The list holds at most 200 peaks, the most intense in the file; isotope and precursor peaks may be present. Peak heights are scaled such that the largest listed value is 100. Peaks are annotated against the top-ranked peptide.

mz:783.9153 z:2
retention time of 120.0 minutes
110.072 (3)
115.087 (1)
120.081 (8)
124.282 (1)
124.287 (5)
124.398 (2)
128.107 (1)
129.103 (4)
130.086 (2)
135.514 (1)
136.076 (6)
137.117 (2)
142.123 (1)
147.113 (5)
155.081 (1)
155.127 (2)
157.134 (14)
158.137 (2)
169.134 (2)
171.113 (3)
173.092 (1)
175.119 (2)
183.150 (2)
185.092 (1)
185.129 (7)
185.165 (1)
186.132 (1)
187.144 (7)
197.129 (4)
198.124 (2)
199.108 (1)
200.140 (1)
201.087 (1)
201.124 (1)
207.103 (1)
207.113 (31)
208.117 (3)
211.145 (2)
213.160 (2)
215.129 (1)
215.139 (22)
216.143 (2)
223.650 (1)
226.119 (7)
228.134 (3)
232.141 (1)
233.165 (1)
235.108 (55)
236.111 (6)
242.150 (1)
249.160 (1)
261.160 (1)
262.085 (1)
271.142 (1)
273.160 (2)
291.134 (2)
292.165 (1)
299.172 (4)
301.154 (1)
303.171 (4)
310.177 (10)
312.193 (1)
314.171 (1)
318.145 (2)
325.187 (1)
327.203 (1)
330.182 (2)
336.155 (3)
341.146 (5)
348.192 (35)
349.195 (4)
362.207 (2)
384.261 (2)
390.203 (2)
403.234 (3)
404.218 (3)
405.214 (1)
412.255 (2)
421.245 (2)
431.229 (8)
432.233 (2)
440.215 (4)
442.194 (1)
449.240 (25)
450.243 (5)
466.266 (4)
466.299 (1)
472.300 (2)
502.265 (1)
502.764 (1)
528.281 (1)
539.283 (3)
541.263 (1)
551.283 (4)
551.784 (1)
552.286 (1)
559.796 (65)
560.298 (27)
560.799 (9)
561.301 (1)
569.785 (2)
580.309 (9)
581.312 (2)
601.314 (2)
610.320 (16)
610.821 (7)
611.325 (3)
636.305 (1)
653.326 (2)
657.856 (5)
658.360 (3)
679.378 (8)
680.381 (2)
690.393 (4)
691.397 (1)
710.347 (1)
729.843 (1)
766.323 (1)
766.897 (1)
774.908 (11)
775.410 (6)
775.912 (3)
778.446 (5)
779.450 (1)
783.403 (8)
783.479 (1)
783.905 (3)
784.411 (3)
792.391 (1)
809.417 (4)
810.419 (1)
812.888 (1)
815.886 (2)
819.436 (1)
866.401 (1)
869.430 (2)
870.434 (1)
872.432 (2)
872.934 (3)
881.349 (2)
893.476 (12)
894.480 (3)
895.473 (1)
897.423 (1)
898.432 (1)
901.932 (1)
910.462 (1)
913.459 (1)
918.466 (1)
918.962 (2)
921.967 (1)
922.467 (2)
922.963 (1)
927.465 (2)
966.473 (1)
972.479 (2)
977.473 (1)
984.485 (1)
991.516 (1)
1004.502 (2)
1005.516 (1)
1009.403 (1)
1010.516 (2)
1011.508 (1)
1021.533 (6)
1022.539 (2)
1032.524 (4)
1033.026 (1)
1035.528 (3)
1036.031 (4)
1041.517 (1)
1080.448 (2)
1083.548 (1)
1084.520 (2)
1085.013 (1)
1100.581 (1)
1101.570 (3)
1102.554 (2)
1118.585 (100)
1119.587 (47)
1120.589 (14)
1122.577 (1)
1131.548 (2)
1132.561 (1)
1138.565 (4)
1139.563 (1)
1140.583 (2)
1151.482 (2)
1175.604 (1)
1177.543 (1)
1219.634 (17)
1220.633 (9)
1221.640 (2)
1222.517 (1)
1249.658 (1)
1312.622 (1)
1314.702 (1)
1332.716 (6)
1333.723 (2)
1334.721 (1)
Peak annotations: 120.081 [F immonium] | 129.103 [y1-18] | 130.086 [y1-17] | 136.076 [Y immonium] | 147.113 [y1] | 171.113 [internal-TP-28] | 187.144 [internal-LT-28] | 197.129 [internal-LT-18] | 198.124 [internal-PQ-28] | 199.108 [internal-TP] | 207.113 [a2] | 208.117 [a2 isotope] | 215.139 [internal-LT] | 216.143 [internal-LT isotope] | 226.119 [internal-PQ] | 233.165 [internal-FL-28] | 235.108 [b2] | 236.111 [b2 isotope] | 261.160 [internal-FL] | 271.142 [internal-VNG] | 292.165 [y2-18] | 310.177 [y2] | 312.193 [internal-LTP] | 314.171 [internal-DVV] | 330.182 [b3-18] | 341.146 [internal-PQD] | 348.192 [b3] | 349.195 [b3 isotope] | 362.207 [internal-FLT] | 421.245 [a4] | 431.229 [b4-18] | 432.233 [b4-18 isotope] | 440.215 [internal-PQDV] | 442.194 [internal-TPQD] | 449.240 [b4] | 450.243 [b4 isotope] | 466.266 [y4] | 502.265 [y9-18^2] | 502.764 [y9-18^2 isotope] | 528.281 [b5-18] | 539.283 [internal-PQDVV] | 551.283 [y10-17^2] | 551.784 [y10-17^2 isotope] | 552.286 [y10-17^2 2nd isotope] | 559.796 [y10^2] | 560.298 [y10^2 isotope] | 560.799 [y10^2 2nd isotope] | 561.301 [y10^2 3rd isotope] | 580.309 [y5] | 581.312 [y5 isotope] | 601.314 [y11-18^2] | 610.320 [y11^2] | 610.821 [y11^2 isotope] | 611.325 [y11^2 2nd isotope] | 653.326 [internal-PQDVVN] | 657.856 [y12-18^2] | 658.360 [y12-18^2 isotope] | 679.378 [y6] | 680.381 [y6 isotope] | 774.908 [precursor-18^2] | 775.410 [precursor-18^2 isotope] | 775.912 [precursor-18^2 2nd isotope] | 778.446 [y7] | 779.450 [y7 isotope] | 893.476 [y8] | 894.480 [y8 isotope] | 1004.502 [y9-17] | 1021.533 [y9] | 1022.539 [y9 isotope] | 1083.548 [b10-18] | 1100.581 [y10-18] | 1118.585 [y10] | 1119.587 [y10 isotope] | 1120.589 [y10 2nd isotope] | 1219.634 [y11] | 1220.633 [y11 isotope] | 1221.640 [y11 2nd isotope] | 1314.702 [y12-18] | 1332.716 [y12] | 1333.723 [y12 isotope] | 1334.721 [y12 2nd isotope]
Interpretation: SFLTPQDVVNGVYK
Est. probability: 0.99
Other candidates: none
Mods: none; Elemental formula: C72H111N17O22; Bond coverage: 11 of 13; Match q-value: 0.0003; Measured neutral mass: 1565.816 Da; Order taken from the database: S1-F2, G11-V12

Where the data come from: The specimen is from Drosophila melanogaster. Recorded for this sample: strain: S2R+; material: cells; silac mix: Hakai knockdown (heavy) vs lacZ control knockdown (light), forward. The protein sample was treated with trypsin for digestion. Acquisition details: instrument Q Exactive Plus, fragmentation HCD.